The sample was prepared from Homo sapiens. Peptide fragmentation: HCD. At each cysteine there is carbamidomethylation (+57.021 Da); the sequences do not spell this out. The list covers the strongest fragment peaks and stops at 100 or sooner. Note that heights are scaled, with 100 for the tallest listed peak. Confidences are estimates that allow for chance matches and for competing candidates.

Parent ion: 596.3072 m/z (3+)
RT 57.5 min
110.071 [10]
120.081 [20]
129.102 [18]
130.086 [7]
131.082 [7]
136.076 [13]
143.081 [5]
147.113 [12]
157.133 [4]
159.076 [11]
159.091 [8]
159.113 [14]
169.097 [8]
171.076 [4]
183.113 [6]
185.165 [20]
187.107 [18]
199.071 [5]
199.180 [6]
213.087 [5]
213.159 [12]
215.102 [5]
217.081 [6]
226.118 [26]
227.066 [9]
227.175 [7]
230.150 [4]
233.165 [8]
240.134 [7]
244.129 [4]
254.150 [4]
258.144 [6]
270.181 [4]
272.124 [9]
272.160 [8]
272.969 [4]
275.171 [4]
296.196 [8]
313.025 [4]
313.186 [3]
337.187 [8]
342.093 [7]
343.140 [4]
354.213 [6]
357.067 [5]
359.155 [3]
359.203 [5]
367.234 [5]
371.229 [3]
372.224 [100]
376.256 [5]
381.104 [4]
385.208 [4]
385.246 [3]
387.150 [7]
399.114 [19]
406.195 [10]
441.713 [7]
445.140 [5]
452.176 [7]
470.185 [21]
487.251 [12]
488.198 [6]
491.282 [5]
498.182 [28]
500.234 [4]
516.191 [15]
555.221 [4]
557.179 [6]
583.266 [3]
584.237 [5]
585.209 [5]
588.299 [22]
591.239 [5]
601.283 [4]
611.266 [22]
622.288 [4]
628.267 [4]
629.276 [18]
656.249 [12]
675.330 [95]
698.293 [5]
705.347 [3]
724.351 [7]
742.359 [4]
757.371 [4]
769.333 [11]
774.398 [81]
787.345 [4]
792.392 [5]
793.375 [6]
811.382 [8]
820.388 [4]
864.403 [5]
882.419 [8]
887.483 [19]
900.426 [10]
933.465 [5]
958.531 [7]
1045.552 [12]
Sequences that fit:
- EDDGVILSAIVSTDPQK (0.99)
Modified residues: none
Calculated monoisotopic mass: 1785.8996 Da
Error: +0.1 ppm
Share of listed intensity explained: 70%
Bond coverage: 11 of 16
Taxon: Homo sapiens
Order not fixed by the main ion series: E1-V5, S8-A9
Marked peaks: {"129.102": "y1-H2O", "130.086": "y1-NH3", "131.082": "internal SA-CO", "147.113": "y1", "159.076": "internal SA", "159.113": "internal VS-CO", "169.097": "internal VS-H2O", "185.165": "internal VI-CO", "187.107": "internal VS", "199.180": "internal IL-CO", "213.087": "internal DP", "213.159": "internal VI", "217.081": "a2", "226.118": "internal PQ", "227.066": "b2-H2O", "227.175": "internal IL", "244.129": "y4^2", "254.150": "internal LSA-H2O", "258.144": "y2-NH3", "270.181": "internal GVI", "272.124": "internal DGV", "272.160": "internal LSA", "275.171": "y2", "342.093": "b3-H2O", "354.213": "y3-H2O", "371.229": "internal SAIV", "372.224": "y3", "385.208": "internal DGVI", "385.246": "internal ILSA", "387.150": "internal DDGV", "399.114": "b4-H2O", "487.251": "y4", "488.198": "a5", "498.182": "b5-H2O", "516.191": "b5", "588.299": "y5", "601.283": "a6", "611.266": "b6-H2O", "629.276": "b6", "675.330": "y6", "724.351": "b7-H2O", "742.359": "b7", "757.371": "y7-NH3", "774.398": "y7", "811.382": "b8-H2O", "882.419": "b9-H2O", "887.483": "y8", "900.426": "b9", "1045.552": "y10"}